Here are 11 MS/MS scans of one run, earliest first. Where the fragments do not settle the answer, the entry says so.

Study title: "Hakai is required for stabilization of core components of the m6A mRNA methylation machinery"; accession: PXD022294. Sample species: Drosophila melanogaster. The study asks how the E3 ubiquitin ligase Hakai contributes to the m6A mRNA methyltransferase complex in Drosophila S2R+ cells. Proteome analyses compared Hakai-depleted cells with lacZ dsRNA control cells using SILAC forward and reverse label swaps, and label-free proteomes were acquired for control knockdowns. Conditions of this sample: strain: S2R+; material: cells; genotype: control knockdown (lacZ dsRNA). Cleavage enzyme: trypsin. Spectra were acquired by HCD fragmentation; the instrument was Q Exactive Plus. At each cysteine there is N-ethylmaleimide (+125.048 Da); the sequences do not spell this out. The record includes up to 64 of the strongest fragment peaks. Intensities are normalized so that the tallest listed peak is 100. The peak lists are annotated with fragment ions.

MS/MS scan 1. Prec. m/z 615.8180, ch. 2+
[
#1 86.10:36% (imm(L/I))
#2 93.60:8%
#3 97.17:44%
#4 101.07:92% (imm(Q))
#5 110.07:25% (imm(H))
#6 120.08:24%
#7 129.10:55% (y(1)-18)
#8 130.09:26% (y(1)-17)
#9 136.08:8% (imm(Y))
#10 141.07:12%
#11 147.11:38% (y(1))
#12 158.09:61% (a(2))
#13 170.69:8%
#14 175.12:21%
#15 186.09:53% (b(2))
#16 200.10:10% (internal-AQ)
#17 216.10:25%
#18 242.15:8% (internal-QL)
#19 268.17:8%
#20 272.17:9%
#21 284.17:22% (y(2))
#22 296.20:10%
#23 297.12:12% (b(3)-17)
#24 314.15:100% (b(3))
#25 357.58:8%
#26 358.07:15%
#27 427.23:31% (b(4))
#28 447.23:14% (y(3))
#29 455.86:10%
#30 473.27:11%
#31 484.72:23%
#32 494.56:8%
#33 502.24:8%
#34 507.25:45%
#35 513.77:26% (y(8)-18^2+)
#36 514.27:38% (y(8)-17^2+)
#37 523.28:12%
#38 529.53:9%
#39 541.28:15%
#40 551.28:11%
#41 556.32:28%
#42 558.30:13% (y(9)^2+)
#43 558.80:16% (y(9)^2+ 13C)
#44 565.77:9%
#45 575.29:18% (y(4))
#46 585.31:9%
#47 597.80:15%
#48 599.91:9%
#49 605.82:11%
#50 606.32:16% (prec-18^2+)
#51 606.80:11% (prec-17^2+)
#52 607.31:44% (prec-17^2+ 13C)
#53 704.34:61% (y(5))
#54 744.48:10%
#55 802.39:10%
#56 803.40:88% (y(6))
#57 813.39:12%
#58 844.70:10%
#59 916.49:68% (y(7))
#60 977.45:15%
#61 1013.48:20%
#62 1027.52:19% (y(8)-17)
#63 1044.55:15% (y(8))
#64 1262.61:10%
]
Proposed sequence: NAQLVEQYHK via the M+1 peak
Confidence: high
Chemical formula: C54H84N16O17
Bond coverage: 9 of 9
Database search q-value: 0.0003
Observed mass: 1229.621 Da (M+1 peak)

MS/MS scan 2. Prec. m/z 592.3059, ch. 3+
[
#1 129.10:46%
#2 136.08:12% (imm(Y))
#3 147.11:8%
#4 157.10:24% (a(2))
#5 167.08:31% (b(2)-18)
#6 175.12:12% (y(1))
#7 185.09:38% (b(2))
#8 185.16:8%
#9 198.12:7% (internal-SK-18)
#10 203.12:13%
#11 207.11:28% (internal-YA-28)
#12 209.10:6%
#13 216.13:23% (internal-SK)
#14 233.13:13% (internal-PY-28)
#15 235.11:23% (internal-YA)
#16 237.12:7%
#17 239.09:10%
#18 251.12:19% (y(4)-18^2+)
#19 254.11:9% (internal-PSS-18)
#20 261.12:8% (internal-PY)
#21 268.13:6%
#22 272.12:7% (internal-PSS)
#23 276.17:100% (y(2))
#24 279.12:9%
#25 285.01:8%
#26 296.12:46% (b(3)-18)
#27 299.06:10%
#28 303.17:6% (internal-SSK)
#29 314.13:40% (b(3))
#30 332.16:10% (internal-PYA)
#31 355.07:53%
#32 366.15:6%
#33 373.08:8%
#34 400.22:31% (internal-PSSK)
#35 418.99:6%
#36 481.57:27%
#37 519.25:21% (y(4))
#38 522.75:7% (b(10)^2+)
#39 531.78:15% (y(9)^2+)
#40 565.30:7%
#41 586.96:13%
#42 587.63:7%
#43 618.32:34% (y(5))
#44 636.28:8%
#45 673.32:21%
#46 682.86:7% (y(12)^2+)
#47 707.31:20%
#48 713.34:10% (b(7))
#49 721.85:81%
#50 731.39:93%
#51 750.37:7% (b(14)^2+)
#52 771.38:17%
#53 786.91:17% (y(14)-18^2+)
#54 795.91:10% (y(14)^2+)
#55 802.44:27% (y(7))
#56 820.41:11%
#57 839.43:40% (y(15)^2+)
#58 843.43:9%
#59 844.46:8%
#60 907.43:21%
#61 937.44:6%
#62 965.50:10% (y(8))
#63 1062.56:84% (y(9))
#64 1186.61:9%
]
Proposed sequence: PSEPSSKPYAIVQDTR
Confidence: high
Chemical formula: C77H123N21O27
Bond coverage: 12 of 15
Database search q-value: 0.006
Observed mass: 1773.896 Da

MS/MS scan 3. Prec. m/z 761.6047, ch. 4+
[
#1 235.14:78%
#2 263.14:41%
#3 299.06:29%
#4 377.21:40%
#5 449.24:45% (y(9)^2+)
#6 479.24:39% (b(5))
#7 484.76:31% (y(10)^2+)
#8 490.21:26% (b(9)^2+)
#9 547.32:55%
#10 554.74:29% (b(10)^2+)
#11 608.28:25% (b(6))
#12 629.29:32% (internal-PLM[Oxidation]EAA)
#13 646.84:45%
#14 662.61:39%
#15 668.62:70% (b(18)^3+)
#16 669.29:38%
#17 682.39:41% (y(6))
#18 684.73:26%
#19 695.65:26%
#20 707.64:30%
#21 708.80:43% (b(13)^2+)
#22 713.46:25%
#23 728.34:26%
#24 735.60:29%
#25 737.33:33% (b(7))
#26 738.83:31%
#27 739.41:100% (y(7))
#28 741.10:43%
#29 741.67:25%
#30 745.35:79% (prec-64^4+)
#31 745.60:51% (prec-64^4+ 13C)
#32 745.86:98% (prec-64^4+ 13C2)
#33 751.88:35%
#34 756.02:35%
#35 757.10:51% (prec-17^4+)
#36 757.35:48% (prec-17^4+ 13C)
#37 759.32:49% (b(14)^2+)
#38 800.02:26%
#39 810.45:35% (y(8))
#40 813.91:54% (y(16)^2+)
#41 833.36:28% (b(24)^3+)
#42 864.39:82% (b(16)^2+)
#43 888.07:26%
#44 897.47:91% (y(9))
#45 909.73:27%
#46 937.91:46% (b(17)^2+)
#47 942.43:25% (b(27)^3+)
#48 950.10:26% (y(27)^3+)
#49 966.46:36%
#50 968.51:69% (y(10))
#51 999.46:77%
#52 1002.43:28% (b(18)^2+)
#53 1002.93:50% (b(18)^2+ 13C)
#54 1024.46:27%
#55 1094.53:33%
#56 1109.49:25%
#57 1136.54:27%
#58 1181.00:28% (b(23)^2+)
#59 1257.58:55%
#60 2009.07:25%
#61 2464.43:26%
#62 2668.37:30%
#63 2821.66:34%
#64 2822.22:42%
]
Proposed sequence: HGANVEEQNENGHTPLM[Oxidation]EAASAGHVEVAK via the M+1 peak
Confidence: high
Chemical formula: C125H196N40O47S
Bond coverage: 18 of 28
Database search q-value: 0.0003
Observed mass: 3042.390 Da (M+1 peak)

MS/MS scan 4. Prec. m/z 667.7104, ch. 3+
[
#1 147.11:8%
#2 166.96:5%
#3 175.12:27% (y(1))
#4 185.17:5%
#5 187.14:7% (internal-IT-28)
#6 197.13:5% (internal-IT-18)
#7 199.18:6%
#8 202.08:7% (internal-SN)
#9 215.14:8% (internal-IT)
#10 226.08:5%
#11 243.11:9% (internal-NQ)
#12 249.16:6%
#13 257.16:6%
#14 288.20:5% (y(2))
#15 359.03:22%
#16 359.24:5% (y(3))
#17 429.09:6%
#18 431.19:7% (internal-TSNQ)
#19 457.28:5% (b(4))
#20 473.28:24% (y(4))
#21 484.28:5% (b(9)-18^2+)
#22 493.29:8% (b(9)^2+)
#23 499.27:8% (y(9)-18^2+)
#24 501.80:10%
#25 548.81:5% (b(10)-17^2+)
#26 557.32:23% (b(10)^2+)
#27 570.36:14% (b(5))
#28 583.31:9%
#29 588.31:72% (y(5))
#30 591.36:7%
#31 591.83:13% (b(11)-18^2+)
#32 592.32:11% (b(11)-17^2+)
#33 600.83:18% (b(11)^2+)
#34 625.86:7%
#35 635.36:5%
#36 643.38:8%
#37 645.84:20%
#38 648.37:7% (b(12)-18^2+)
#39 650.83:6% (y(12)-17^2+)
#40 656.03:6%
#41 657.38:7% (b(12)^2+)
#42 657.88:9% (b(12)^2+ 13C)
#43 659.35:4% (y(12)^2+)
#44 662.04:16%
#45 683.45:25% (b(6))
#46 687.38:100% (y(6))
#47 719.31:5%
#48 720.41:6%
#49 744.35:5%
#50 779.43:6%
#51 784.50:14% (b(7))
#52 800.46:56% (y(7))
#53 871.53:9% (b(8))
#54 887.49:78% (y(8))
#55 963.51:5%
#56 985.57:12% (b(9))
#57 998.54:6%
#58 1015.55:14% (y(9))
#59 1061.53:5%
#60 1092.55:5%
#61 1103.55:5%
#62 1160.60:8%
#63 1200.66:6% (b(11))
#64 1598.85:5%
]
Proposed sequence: KKAELITSNQSLVDNAIR via the M+1 peak
Confidence: high
Chemical formula: C85H150N26O29
Bond coverage: 14 of 17
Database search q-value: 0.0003
Observed mass: 2000.109 Da (M+1 peak)

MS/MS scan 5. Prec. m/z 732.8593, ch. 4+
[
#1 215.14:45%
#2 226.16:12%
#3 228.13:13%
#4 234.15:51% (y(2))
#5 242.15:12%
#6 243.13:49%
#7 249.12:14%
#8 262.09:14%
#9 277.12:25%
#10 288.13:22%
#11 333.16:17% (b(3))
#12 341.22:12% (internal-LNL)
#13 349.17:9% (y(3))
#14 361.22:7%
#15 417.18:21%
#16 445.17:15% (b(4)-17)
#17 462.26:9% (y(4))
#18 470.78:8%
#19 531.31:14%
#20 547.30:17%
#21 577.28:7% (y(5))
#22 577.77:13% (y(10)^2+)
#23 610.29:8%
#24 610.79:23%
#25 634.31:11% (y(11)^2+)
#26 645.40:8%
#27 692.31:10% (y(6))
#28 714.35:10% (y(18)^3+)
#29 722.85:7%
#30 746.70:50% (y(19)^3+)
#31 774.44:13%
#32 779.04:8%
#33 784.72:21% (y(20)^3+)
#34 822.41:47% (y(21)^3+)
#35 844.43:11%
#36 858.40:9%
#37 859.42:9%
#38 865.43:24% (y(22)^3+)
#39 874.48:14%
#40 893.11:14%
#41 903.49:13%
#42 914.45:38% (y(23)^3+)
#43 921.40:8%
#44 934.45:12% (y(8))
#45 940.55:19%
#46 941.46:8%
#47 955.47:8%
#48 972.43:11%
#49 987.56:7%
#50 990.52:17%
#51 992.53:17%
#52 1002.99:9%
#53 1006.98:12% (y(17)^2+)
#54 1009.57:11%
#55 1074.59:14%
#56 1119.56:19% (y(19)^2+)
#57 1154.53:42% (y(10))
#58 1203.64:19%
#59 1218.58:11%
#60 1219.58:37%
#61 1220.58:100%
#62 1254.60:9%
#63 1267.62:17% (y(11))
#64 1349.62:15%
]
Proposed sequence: ANFELNPKEEM[Oxidation]LNLLGYNKDDIDSK via the M+2 peak
Confidence: fairly high
Alternative assignments: ANFELN[Deamidated]PKEEM[Oxidation]LNLLGYNKDDIDSK via the M+1 peak (very low)
Chemical formula: C127H200N32O45S
Bond coverage: 15 of 24
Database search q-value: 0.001
Observed mass: 2927.408 Da (M+2 peak)

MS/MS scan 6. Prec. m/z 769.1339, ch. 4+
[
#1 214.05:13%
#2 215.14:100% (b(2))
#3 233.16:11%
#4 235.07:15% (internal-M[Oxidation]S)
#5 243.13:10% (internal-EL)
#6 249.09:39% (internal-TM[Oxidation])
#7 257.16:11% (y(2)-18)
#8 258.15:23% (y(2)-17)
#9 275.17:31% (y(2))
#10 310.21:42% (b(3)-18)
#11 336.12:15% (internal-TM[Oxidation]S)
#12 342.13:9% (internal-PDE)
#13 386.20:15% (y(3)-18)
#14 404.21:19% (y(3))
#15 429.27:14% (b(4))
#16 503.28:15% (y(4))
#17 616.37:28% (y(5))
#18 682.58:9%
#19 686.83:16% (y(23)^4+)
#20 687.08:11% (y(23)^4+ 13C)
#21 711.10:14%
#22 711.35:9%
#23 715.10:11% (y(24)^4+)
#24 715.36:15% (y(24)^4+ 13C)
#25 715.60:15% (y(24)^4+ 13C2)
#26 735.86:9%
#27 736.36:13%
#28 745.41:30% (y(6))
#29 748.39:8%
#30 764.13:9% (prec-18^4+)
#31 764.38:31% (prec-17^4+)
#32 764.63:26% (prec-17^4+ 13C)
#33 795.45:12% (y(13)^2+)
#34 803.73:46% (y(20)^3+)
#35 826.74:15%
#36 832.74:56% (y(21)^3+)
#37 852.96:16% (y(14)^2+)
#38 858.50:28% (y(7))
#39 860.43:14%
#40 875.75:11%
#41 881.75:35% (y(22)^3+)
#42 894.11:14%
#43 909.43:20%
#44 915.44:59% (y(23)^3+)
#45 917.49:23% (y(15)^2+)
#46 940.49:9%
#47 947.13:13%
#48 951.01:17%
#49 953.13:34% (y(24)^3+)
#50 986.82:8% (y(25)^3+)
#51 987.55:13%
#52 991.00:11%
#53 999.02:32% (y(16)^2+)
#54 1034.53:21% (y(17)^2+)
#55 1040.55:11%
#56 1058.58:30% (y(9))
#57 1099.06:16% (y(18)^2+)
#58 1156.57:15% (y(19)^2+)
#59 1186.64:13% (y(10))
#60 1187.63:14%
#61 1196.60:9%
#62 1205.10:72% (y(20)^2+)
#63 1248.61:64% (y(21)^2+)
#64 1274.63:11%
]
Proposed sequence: LTLTM[Oxidation]SPDEAYEDKFKQAELELVEQK via the M+2 peak
Confidence: high
Chemical formula: C135H215N31O48S
Bond coverage: 21 of 25
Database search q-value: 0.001
Observed mass: 3072.506 Da (M+2 peak)

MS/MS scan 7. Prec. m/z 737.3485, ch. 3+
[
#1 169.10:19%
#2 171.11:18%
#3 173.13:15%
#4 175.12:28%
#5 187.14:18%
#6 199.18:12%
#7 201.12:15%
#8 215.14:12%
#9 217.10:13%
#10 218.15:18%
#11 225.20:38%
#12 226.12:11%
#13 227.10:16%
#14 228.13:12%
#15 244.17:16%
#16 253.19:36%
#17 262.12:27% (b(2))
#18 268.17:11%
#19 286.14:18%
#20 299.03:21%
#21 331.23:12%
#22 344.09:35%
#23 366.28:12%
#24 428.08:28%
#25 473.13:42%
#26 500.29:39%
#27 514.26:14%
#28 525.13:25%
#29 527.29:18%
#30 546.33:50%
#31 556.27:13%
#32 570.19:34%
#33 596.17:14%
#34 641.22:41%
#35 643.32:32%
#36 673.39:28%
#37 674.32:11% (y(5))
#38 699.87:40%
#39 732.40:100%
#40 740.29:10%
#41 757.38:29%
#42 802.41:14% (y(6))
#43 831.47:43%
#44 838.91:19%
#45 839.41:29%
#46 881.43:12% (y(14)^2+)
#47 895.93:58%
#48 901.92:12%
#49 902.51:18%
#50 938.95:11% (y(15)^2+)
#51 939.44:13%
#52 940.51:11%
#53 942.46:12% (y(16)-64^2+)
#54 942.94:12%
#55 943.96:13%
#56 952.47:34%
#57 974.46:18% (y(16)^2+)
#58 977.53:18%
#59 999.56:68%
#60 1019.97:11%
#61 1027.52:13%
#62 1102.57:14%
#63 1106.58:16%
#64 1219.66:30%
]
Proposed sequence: FNADM[Oxidation]DNIEDLLKEFHNK via the M+1 peak
Confidence: low
Observed mass: 2209.024 Da (M+1 peak)

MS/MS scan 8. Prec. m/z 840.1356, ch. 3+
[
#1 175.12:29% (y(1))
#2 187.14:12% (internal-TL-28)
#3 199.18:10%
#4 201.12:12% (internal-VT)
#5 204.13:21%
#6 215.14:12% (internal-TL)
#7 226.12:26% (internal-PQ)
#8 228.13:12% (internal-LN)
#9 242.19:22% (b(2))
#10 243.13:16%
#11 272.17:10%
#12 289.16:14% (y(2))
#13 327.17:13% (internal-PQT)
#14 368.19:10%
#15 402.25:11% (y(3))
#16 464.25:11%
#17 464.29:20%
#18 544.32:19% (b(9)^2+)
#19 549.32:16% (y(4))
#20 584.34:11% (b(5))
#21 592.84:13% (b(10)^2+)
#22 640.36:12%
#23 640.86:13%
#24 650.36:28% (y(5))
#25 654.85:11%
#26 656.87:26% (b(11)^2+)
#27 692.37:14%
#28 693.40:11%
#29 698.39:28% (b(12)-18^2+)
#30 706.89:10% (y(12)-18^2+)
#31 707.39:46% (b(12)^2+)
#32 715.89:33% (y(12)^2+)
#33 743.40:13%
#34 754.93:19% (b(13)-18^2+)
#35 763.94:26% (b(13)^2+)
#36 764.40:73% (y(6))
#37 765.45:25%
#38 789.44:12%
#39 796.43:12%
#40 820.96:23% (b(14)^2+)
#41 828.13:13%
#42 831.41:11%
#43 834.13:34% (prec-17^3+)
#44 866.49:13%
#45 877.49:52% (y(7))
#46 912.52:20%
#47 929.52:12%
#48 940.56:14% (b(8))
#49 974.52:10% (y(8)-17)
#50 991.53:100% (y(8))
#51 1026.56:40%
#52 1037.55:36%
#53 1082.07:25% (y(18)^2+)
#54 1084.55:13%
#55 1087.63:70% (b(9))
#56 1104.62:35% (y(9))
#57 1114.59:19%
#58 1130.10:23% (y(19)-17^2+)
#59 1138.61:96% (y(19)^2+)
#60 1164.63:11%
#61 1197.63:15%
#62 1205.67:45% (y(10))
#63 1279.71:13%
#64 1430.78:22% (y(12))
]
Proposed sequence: IKLNDRVTFPQTLNLNTFINR via the M+1 peak
Confidence: high
Chemical formula: C113H185N33O32
Bond coverage: 16 of 20
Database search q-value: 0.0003
Observed mass: 2517.385 Da (M+1 peak)

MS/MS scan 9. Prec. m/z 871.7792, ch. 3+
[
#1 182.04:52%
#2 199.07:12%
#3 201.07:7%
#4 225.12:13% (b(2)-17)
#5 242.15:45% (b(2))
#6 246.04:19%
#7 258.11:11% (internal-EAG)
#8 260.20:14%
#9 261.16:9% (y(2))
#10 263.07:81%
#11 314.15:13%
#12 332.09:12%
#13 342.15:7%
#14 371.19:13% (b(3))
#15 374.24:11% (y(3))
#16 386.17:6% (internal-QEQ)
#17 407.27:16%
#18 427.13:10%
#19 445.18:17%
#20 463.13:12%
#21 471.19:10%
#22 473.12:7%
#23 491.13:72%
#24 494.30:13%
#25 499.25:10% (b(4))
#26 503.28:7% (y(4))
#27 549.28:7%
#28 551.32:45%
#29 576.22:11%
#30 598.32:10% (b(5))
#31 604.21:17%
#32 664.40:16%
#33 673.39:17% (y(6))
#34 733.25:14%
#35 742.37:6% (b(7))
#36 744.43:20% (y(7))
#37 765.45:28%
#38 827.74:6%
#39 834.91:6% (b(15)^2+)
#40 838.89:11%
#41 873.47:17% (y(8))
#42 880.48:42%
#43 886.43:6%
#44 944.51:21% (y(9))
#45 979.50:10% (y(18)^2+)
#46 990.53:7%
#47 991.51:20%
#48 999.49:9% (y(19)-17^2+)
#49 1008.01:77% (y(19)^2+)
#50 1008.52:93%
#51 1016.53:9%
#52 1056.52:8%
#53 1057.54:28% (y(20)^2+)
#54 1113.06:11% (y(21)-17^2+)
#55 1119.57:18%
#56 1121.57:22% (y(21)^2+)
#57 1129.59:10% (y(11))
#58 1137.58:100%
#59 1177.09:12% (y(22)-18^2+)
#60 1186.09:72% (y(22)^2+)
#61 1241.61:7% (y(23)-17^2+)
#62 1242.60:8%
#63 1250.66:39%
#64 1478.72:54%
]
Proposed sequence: LQEQVGSLERDLDNAAEAGLELNK via the M+1 peak
Confidence: high
Chemical formula: C109H182N32O42
Bond coverage: 14 of 23
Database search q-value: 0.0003
Observed mass: 2612.316 Da (M+1 peak)

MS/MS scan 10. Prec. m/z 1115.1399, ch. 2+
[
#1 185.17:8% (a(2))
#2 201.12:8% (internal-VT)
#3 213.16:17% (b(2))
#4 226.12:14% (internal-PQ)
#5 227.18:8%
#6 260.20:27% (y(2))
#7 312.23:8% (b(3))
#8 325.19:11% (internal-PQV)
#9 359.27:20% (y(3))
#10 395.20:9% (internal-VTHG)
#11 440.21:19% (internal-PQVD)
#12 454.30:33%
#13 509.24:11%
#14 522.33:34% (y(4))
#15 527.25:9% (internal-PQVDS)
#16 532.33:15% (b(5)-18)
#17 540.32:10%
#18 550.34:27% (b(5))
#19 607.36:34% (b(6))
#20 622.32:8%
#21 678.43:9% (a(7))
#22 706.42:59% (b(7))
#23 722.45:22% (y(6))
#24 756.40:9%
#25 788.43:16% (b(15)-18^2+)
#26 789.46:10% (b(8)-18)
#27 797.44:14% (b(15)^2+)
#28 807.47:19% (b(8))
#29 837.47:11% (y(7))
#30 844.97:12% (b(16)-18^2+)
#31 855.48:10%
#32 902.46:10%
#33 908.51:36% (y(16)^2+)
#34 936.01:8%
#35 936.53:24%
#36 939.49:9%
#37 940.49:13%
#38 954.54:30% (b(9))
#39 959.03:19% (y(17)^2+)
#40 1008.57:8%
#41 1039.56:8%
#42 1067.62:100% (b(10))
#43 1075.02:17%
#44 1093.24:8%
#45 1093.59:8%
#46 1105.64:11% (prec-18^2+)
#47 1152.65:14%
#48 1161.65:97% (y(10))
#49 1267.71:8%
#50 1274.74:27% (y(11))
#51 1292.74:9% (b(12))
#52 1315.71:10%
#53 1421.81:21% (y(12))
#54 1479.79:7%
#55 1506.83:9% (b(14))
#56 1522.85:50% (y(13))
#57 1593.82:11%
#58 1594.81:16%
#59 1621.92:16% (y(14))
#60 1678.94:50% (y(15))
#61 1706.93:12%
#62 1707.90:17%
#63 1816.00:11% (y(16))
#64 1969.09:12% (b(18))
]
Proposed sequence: VLVTHGVTFLPQVDSIYVIK via the M+1 peak
Confidence: high
Chemical formula: C106H170N24O28
Bond coverage: 16 of 19
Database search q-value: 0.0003
Observed mass: 2228.265 Da (M+1 peak)

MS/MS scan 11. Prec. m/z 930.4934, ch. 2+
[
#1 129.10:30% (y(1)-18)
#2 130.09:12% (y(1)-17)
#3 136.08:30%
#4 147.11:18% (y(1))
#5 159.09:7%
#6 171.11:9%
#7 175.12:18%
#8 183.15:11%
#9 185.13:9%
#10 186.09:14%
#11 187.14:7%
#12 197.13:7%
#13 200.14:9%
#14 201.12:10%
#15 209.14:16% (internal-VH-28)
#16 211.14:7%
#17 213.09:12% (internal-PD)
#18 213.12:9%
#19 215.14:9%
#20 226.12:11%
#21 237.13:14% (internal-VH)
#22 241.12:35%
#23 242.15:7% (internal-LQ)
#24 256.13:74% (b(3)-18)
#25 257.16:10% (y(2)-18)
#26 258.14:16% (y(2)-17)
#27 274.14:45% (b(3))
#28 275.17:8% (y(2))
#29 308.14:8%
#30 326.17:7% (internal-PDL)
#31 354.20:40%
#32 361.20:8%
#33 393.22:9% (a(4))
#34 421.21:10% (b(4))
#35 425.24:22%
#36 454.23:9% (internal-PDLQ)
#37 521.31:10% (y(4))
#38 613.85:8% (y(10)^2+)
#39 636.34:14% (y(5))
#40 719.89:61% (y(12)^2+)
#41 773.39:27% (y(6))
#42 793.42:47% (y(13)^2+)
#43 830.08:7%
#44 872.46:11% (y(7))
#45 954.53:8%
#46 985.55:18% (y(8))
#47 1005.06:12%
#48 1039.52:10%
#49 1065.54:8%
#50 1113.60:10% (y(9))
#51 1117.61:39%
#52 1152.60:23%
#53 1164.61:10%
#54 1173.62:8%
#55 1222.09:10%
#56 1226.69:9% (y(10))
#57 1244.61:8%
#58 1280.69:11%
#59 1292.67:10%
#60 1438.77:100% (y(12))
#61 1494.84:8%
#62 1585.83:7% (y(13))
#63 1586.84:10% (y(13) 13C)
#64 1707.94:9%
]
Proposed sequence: SSVFPDLQLVHDFVQK via the M+1 peak
Confidence: high
Chemical formula: C86H131N21O25
Bond coverage: 11 of 15
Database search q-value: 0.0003
Observed mass: 1858.972 Da (M+1 peak)